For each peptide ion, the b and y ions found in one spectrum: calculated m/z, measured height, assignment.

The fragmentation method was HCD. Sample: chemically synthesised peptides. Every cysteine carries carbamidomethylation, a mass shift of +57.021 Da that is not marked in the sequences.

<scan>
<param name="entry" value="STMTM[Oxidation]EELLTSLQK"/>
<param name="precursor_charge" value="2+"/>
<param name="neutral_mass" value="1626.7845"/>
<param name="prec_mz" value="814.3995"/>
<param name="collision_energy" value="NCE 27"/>
<mz_values>147.113 189.087 275.171 320.127 388.255 421.175 475.287 576.335 604.316 654.839 689.419 720.360 802.503 931.546 939.380 1060.589 1207.624 1308.672</mz_values>
<intensity_values>42 34 21 11 19 32 83 100 24 44 69 41 53 53 21 73 59 54</intensity_values>
<ann>"y1" "b2" "y2" "b3" "y3" "b4" "y4" "y5" "y10++" "y11++" "y6" "y12++" "y7" "y8" "b8" "y9" "y10" "y11"</ann>
</scan>

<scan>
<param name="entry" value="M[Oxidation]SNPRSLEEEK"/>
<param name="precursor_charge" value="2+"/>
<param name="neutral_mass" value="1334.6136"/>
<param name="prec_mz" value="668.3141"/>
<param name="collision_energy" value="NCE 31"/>
<mz_values>147.113 235.075 276.155 349.118 401.697 405.198 466.219 494.259 530.740 534.241 551.280 594.796 602.271 647.325 689.304 734.357 802.388 890.458 931.430 987.511 1060.473 1101.553 1188.585 1189.515</mz_values>
<intensity_values>96 40 92 23 2 35 11 19 12 14 22 24 7 6 6 14 18 3 64 49 100 16 10 60</intensity_values>
<ann>"y1" "b2" "y2" "b3" "b7++" "y3" "b8++" "y8++" "b9++" "y4" "y9++" "y10++" "b5" "y5" "b6" "y6" "b7" "y7" "b8" "y8" "b9" "y9" "y10" "b10"</ann>
</scan>

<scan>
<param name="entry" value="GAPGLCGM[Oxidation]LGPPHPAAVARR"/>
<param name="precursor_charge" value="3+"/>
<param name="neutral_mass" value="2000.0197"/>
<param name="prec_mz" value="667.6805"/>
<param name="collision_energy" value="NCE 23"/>
<mz_values>129.066 175.119 283.140 370.730 396.224 536.312 556.255 564.823 621.365 723.393 803.409 859.951 873.396 888.461 913.961 930.417 936.988</mz_values>
<intensity_values>12 6 4 13 28 39 10 22 11 32 100 5 11 51 9 14 70</intensity_values>
<ann>"b2" "y1" "b4" "y7++" "b5" "y10++" "b6" "y11++" "y12++" "y14++" "y15++" "y16++" "b9" "y17++" "b19++" "b10" "y18++"</ann>
</scan>

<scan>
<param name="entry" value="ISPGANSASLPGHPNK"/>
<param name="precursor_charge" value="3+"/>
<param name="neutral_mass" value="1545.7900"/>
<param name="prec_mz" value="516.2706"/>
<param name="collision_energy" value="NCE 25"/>
<mz_values>147.113 201.123 248.137 261.156 325.174 358.208 381.716 425.233 426.235 460.751 504.267 552.289 561.289 596.807 625.318 627.310 649.342 673.844 698.347 717.360 762.426 785.379 849.458 920.495 1007.527 1121.570 1249.628</mz_values>
<intensity_values>1 20 1 1 20 7 2 1 1 1 1 2 1 2 7 1 35 100 3 16 2 1 5 1 1 1 1</intensity_values>
<ann>"y1" "b2" "y4++" "y2" "y6++" "y3" "y7++" "y8++" "b5" "y9++" "y10++" "y5" "y11++" "y12++" "y13++" "b7" "y6" "y14++" "b8" "y15++" "y7" "b9" "y8" "y9" "y10" "y11" "y13"</ann>
</scan>

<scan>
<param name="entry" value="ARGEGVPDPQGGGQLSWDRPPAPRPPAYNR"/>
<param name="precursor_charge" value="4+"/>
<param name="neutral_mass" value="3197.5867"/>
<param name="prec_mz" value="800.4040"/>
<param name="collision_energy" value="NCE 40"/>
<mz_values>175.119 228.146 289.162 359.188 391.693 414.210 452.225 464.593 471.231 485.764 561.270 570.299 618.336 620.315 631.667 667.352 696.386 717.368 731.375 774.061 782.379 806.412 860.434 877.105 1068.048</mz_values>
<intensity_values>23 5 2 4 2 10 2 18 11 2 5 41 29 5 2 3 12 22 2 3 100 28 2 3 3</intensity_values>
<ann>"y1" "b2" "y2" "y6++" "b8++" "b4" "y3" "y12+++" "b5" "y8++" "b12++" "b6" "y11++" "y5" "y16+++" "b7" "y12++" "y6" "y20+++" "y21+++" "b8" "y22+++" "b25+++" "y24+++" "y19++"</ann>
</scan>

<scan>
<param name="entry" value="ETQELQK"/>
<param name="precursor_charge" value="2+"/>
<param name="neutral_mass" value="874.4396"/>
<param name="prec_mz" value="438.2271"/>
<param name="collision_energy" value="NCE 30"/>
<mz_values>147.113 231.098 275.171 388.255 517.298 645.357 746.404</mz_values>
<intensity_values>100 11 42 69 84 35 11</intensity_values>
<ann>"y1" "b2" "y2" "y3" "y4" "y5" "y6"</ann>
</scan>

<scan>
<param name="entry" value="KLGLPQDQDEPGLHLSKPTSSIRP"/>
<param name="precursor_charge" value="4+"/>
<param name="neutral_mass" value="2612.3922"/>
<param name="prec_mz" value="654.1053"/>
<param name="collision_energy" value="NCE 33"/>
<mz_values>116.071 242.186 272.172 299.208 376.719 379.214 408.235 412.292 472.288 497.288 498.261 543.319 559.320 611.849 637.403 660.367 696.362 696.902 734.710 745.428 752.430 757.420 809.949 867.463 885.515 931.492 972.547 989.005 995.516 1085.631 1124.558</mz_values>
<intensity_values>14 9 6 5 5 26 10 52 14 41 5 8 20 38 7 12 5 12 36 100 23 63 12 23 10 7 30 10 17 15 10</intensity_values>
<ann>"y1" "b2" "y2" "b3" "b7++" "y7++" "y11+++" "b4" "y4" "y14+++" "b9++" "y10++" "y5" "y11++" "b6" "y6" "b13++" "y13++" "y20+++" "y14++" "b7" "y7" "y15++" "y16++" "y8" "y17++" "y9" "y18++" "b9" "y10" "b10"</ann>
</scan>

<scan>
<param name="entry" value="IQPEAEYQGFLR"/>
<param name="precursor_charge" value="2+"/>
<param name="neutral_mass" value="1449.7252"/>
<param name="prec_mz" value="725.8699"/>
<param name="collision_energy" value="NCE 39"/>
<mz_values>175.119 242.150 288.203 435.271 492.293 605.299 620.352 783.415 912.457 983.495 1112.537 1209.590</mz_values>
<intensity_values>22 15 4 2 14 1 12 38 19 59 30 100</intensity_values>
<ann>"y1" "b2" "y2" "y3" "y4" "y10++" "y5" "y6" "y7" "y8" "y9" "y10"</ann>
</scan>

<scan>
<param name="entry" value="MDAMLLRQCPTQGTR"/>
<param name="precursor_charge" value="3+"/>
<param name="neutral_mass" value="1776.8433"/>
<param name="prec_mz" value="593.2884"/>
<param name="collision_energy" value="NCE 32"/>
<mz_values>175.119 247.075 318.112 333.188 552.272 608.814 659.347 665.356 730.877 766.395 823.909 947.436</mz_values>
<intensity_values>20 29 30 7 12 33 18 46 43 100 92 8</intensity_values>
<ann>"y1" "b2" "b3" "y3" "y9++" "y10++" "y6" "y11++" "y12++" "y13++" "y14++" "y8"</ann>
</scan>

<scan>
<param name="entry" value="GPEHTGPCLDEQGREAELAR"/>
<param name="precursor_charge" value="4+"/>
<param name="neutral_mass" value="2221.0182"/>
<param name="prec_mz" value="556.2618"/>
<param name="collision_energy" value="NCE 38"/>
<mz_values>155.081 175.119 246.156 284.124 290.130 338.656 359.240 418.671 421.183 422.735 451.246 488.283 515.275 522.231 548.598 559.320 579.252 579.797 637.310 688.362 693.852 773.868 822.394 836.336 850.905 901.429</mz_values>
<intensity_values>7 27 7 2 4 11 15 5 5 1 14 4 24 11 4 7 24 62 100 9 59 30 4 12 7 5</intensity_values>
<ann>"b2" "y1" "y2" "b3" "b6++" "b7++" "y3" "b8++" "b4" "y7++" "y8++" "y4" "y9++" "b5" "y14+++" "y5" "b6" "y10++" "y11++" "y6" "y12++" "y13++" "y14++" "b8" "y15++" "y16++"</ann>
</scan>

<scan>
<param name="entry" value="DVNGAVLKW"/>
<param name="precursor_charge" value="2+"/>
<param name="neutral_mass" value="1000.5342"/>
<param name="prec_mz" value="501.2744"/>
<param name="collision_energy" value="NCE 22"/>
<mz_values>205.097 215.103 329.146 333.192 386.167 394.227 399.229 443.761 446.276 457.204 545.345 556.273 616.382 669.357 673.403 787.446 797.452</mz_values>
<intensity_values>43 42 12 29 7 21 2 2 18 11 24 18 10 17 33 100 11</intensity_values>
<ann>"y1" "b2" "b3" "y2" "b4" "y7++" "b8++" "y8++" "y3" "b5" "y4" "b6" "y5" "b7" "y6" "y7" "b8"</ann>
</scan>

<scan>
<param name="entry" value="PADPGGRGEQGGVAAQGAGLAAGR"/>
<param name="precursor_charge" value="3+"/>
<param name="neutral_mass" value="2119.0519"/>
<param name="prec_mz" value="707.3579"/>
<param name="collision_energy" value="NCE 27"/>
<mz_values>169.097 175.119 232.140 284.124 303.178 374.215 400.722 436.241 471.759 483.225 487.299 521.294 540.247 544.320 589.781 615.357 625.300 651.321 660.818 672.379 708.342 724.847 753.358 788.877 800.437 870.448 871.474 918.975 942.512 976.488 1012.007 1079.486 1178.555 1249.592 1320.629</mz_values>
<intensity_values>9 2 2 28 3 5 3 2 2 2 2 2 10 11 14 7 16 2 9 30 100 8 4 3 17 3 13 36 10 8 5 3 4 2 2</intensity_values>
<ann>"b2" "y1" "y2" "b3" "y3" "y4" "y9++" "y10++" "y11++" "b10++" "y5" "y12++" "b12++" "y6" "b13++" "y7" "b14++" "b7" "b15++" "y8" "b8" "b16++" "b17++" "b18++" "y9" "y20++" "y10" "y21++" "y11" "y22++" "y23++" "b12" "b13" "b14" "b15"</ann>
</scan>